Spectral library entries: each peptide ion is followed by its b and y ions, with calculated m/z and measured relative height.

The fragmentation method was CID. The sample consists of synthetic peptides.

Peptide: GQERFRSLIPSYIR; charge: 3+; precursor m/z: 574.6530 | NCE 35
175.119	7	y1
186.087	1	b2
226.137	1	y3^2
236.119	1	b4^2
288.203	1	y2
309.653	1	b5^2
315.130	1	b3
318.179	14	y5^2
374.721	1	y6^2
387.704	19	b6^2
431.220	8	b7^2
431.263	8	y7^2
451.266	4	y3
471.231	5	b4
474.779	2	y8^2
487.762	8	b8^2
538.298	12	y4
544.304	15	b9^2
552.830	6	y9^2
592.830	1	b10^2
618.299	7	b5
626.364	14	y10^2
635.351	100	y5
636.346	53	b11^2
704.415	41	y11^2
717.878	47	b12^2
748.435	11	y6
768.936	1	y12^2
774.401	27	b6
774.420	27	b13^2
861.433	9	b7
861.519	9	y7
948.551	11	y8
974.517	1	b8
1087.601	1	b9
1104.652	1	y9
1251.721	1	y10
1271.686	1	b11
1434.749	1	b12

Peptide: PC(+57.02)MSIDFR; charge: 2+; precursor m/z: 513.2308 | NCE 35
175.119	1	y1
258.091	15	b2
319.169	1	y5^2
322.187	100	y2
389.131	6	b3
437.214	3	y3
464.704	3	y7^2
476.163	4	b4
550.298	2	y4
589.247	2	b5
637.330	14	y5
704.274	73	b6
768.371	34	y6
851.343	1	b7
928.402	7	y7

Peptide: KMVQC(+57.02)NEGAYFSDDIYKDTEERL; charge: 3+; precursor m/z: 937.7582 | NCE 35
288.203	5	y2
324.154	2	b5^2
324.172	2	y5^2
359.211	9	b3
381.175	2	b6^2
417.246	43	y3
445.697	16	b7^2
445.733	16	y7^2
474.207	2	b8^2
487.270	4	b4
509.726	3	b9^2
527.264	22	y8^2
546.288	7	y4
583.806	28	y9^2
591.258	3	b10^2
641.320	43	y10^2
647.300	82	b5
647.336	82	y5
664.792	2	b11^2
698.833	8	y11^2
708.308	3	b12^2
742.349	32	y12^2
761.343	6	b6
762.363	100	y6
815.883	22	y13^2
823.335	18	b14^2
890.386	78	b7
890.458	78	y7
897.415	35	y14^2
947.407	5	b8
961.408	54	b16^2
961.444	54	y16^2
1018.444	42	b9
1025.966	12	y17^2
1053.521	89	y8
1082.969	73	b18^2
1082.987	73	y18^2
1133.493	2	b19^2
1163.002	81	y19^2
1166.605	25	y9
1181.508	42	b10
1198.015	56	b20^2
1227.032	28	y20^2
1281.632	17	y10
1328.576	19	b11
1340.586	1	b22^2
1396.659	9	y11
1415.608	4	b12
1483.691	21	y12
1530.635	15	b13
1630.760	8	y13
1645.662	15	b14
1758.746	10	b15
1793.823	3	y14
1864.860	1	y15
1921.810	6	b16
1921.881	6	y16

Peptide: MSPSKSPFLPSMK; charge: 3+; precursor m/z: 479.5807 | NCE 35
139.580	1	y2^2
147.113	3	y1
183.096	2	y3^2
219.080	11	b2
266.133	1	b5^2
278.153	1	y2
288.165	2	y5^2
309.649	1	b6^2
316.133	7	b3
358.176	1	b7^2
365.185	9	y3
403.165	2	b4
410.225	2	y7^2
453.741	7	y8^2
462.238	30	y4
488.252	3	b9^2
517.789	2	y9^2
531.260	1	b5
561.305	3	y10^2
575.322	2	y5
580.294	5	b11^2
609.831	100	y11^2
618.292	7	b6
645.815	6	b12^2
653.347	19	y12^2
715.344	3	b7
722.391	1	y6
819.443	1	y7
862.413	1	b8
906.475	1	y8
975.497	1	b9
1034.570	1	y9
1072.550	1	b10
1159.582	1	b11

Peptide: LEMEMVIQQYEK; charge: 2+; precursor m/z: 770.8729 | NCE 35
243.134	8	b2
276.155	6	y2
374.174	6	b3
439.219	24	y3
454.248	1	y7^2
503.217	12	b4
519.768	2	y8^2
567.277	42	y4
584.289	5	y9^2
634.258	32	b5
649.810	30	y10^2
695.336	77	y5
714.331	4	y11^2
733.326	67	b6
808.420	100	y6
846.410	44	b7
907.488	63	y7
974.469	25	b8
1038.529	42	y8
1102.527	26	b9
1167.571	17	y9
1265.590	19	b10
1298.612	31	y10
1394.633	32	b11
1427.655	1	y11

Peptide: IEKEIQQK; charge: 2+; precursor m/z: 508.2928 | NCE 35
147.113	2	y1
243.134	16	b2
275.171	9	y2
307.181	1	b5^2
323.182	2	y5^2
371.211	10	b6^2
371.229	10	b3
387.229	100	y6^2
403.230	12	y3
435.240	5	b7^2
451.751	55	y7^2
516.314	25	y4
613.356	14	b5
645.357	52	y5
741.414	15	b6
773.452	87	y6
902.494	7	y7

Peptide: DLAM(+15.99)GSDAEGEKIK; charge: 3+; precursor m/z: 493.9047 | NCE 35
147.113	1	y1
194.650	1	y3^2
229.118	44	b2
259.171	1	y4^2
260.197	1	y2
287.682	2	y5^2
300.155	10	b3
352.203	1	y6^2
387.721	7	y7^2
388.292	4	y3
445.235	4	y8^2
447.191	10	b4
504.212	1	b5
517.262	100	y10^2
517.334	100	y4
574.356	6	y5
590.779	76	y11^2
591.244	85	b6
667.301	3	b13^2
682.840	1	y13^2
703.398	1	y6
706.271	2	b7
774.436	2	y7
777.308	1	b8
889.463	1	y8
906.351	1	b9
963.372	1	b10
976.495	1	y9
1033.516	1	y10
1092.415	1	b11
1220.510	1	b12

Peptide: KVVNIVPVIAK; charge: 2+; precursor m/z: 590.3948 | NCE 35
218.150	11	y2
228.171	6	b2
264.181	1	y5^2
313.715	1	y6^2
327.221	13	b6^2
327.239	13	b3
331.234	8	y3
375.747	2	b7^2
425.281	5	b8^2
427.279	2	y8^2
430.302	1	y4
441.282	4	b4
476.813	14	y9^2
481.823	1	b9^2
517.342	1	b10^2
526.347	6	y10^2
527.355	48	y5
554.366	23	b5
626.424	66	y6
653.434	24	b6
739.508	24	y7
750.487	2	b7
849.556	24	b8
853.551	46	y8
952.619	92	y9
962.640	25	b9
1033.677	27	b10
1051.687	100	y10

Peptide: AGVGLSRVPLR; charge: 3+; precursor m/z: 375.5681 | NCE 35
129.066	5	b2
175.119	2	y1
193.132	1	y3^2
228.134	11	b3
242.666	5	y4^2
285.156	3	b4
288.203	3	y2
321.190	8	b7^2
364.232	11	y6^2
370.724	1	b8^2
385.256	20	y3
398.240	2	b5
419.251	1	b9^2
420.774	14	y7^2
449.285	100	y8^2
484.324	5	y4
485.272	1	b6
498.819	63	y9^2
527.330	43	y10^2
640.425	1	y5
641.373	2	b7
740.441	1	b8

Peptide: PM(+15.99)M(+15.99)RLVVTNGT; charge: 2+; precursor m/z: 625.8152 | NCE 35
177.087	1	y2
245.095	3	b2
291.130	3	y3
331.162	1	b5^2
380.696	12	b6^2
392.131	14	b3
392.178	14	y4
430.230	19	b7^2
430.253	19	y8^2
480.754	17	b8^2
491.246	16	y5
537.775	40	b9^2
548.232	9	b4
566.286	58	b10^2
577.289	6	y10^2
590.314	7	y6
661.316	10	b5
703.398	2	y7
760.384	62	b6
859.453	100	b7
859.500	100	y8
960.501	22	b8
1006.535	6	y9
1074.543	3	b9
1131.565	1	b10
1153.570	1	y10